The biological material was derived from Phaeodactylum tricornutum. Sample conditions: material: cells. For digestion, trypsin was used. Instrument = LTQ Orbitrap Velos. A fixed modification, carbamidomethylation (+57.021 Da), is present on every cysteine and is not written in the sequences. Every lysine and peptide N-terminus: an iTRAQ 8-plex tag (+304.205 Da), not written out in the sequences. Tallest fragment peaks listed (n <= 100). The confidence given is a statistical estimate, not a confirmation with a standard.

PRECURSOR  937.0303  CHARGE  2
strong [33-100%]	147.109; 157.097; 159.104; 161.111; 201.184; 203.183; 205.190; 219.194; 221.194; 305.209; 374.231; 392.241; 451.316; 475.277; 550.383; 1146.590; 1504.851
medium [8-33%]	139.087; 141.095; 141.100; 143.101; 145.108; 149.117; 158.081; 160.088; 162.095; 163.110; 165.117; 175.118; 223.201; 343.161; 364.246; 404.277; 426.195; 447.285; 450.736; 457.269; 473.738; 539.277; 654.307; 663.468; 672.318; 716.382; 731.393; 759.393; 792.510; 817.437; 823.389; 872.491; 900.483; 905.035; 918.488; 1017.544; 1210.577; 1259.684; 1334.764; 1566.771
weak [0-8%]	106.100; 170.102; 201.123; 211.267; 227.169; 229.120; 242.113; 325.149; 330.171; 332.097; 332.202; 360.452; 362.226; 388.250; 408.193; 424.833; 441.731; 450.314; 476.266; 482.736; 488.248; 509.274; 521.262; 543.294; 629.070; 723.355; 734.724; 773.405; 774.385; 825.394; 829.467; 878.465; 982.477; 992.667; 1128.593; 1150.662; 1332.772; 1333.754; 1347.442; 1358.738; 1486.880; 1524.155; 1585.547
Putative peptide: SM(+15.99)PSGTTVQ(+0.98)IVK
Certainty: 99%
Calculated monoisotopic mass: 1872.0488 Da
Precursor mass error: -1.5 ppm
Intensity explained: 27%
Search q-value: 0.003
Protein: 50S ribosomal protein L10 (PTTT1_LOCUS21733, A0A8J9X294)
Residues: 50-61
Organism: Phaeodactylum tricornutum
Observed mass: 1872.046 Da
Residues whose order the peaks leave open: P3-S4, G5-T7
Ions assigned:
mz,ion
305.209,cleaved tag
364.246,a(1)
392.241,b(1)
451.316,y(1)
475.277,b(2)-CH4SO
521.262,b(2)-H2O
539.277,b(2)
550.383,y(2)
663.468,y(3)
716.382,b(5)-CH4SO
723.355,b(4)
792.510,y(4)
982.477,b(7)
1017.544,b(8)-CH4SO
1146.590,b(9)-CH4SO
1210.577,b(9)
1334.764,y(10)
1358.738,b(11)-CH4SO